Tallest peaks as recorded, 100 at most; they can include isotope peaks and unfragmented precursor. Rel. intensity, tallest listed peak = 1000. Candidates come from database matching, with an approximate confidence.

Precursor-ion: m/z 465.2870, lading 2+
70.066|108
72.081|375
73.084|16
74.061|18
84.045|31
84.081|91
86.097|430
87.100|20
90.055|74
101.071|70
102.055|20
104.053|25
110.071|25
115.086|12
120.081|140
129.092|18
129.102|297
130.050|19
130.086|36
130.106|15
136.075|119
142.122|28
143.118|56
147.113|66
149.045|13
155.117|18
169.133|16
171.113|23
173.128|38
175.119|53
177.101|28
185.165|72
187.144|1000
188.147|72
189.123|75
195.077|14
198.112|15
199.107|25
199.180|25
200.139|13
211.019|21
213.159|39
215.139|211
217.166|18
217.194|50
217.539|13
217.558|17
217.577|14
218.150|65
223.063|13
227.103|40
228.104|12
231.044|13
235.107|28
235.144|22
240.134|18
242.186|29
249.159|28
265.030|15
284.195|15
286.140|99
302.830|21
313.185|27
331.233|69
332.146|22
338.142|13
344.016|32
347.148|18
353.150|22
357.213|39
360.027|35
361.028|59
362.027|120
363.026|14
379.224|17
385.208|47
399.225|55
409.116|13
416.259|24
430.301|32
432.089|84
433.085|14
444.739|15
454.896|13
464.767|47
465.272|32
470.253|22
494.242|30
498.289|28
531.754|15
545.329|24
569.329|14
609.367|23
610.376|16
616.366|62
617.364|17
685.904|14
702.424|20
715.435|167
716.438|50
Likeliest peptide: TIVADVLAK
Chance of being right: 0.99
Modified residues: none; Molecular formula: C42H76N10O13; Precursor error: +0.1 ppm; Backbone bonds with an ion: 7 of 8; From protein: Unconventional myosin-X (Myo10, F8VQB6); Protein positions: 1763-1771; Residues whose order the peaks leave open: T1-I2
Identified fragments:
72.081	immonium V
73.084	immonium V 13C
74.061	a1
84.081	immonium K-NH3
86.097	immonium L/I
87.100	immonium L/I 13C
129.102	y1-H2O
130.086	y1-NH3
130.106	y1-H2O 13C
143.118	int VA-CO
147.113	y1
171.113	int VA
185.165	int IV-CO
187.144	a2
188.147	a2 13C
200.139	y2-H2O
213.159	int IV
215.139	b2
218.150	y2
284.195	int IVA
286.140	int VAD
331.233	y3
385.208	int VADV
399.225	int IVAD
430.301	y4
545.329	y5
616.366	y6
617.364	y6 13C
715.435	y7
716.438	y7 13C

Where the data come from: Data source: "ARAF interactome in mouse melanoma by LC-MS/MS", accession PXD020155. The sample was sourced from Mus musculus. Conditions of this sample: strain: NRAS-mutated mouse melanoma cells; material: cultured melanoma cells; medium: HAM F-12 with 10% fetal bovine serum; extract: anti-ARAF immunoprecipitation, on-bead tryptic digest. The proteins were cleaved with trypsin. The spectra come from Q Exactive HF-X, and fragmentation was by HCD.